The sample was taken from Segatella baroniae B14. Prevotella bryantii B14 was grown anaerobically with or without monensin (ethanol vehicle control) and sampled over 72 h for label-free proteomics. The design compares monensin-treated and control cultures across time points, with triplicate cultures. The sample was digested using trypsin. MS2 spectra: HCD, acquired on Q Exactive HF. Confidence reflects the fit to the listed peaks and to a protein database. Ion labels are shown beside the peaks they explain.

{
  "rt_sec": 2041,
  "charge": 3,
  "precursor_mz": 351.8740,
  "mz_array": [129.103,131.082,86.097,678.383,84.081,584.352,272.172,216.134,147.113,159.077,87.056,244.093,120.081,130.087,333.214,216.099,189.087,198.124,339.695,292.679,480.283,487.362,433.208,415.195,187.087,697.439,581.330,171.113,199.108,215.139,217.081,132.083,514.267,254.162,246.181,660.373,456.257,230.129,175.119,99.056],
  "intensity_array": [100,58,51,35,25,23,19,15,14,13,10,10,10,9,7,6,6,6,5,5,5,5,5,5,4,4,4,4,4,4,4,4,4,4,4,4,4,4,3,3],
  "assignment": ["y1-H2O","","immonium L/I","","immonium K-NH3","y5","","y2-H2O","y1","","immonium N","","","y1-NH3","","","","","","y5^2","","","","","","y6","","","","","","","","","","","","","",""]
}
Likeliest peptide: INEIPRPSK, probability 90%
Modified residues: none | Monoisotopic mass: 1052.5978 Da | Error: +2.2 ppm | Bond coverage: 3 of 8 | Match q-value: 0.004 | Protein's organism: Segatella baroniae | Order not shown by the fragments: I1-E3, P5-S8
Likely co-fragmented peptide: SASKPTFSVK/3 at m/z 351.20, with 159.077 (b2), 246.181 (y2), 333.214 (y3), 480.283 (y4), 581.330 (y5), 678.383 (y6)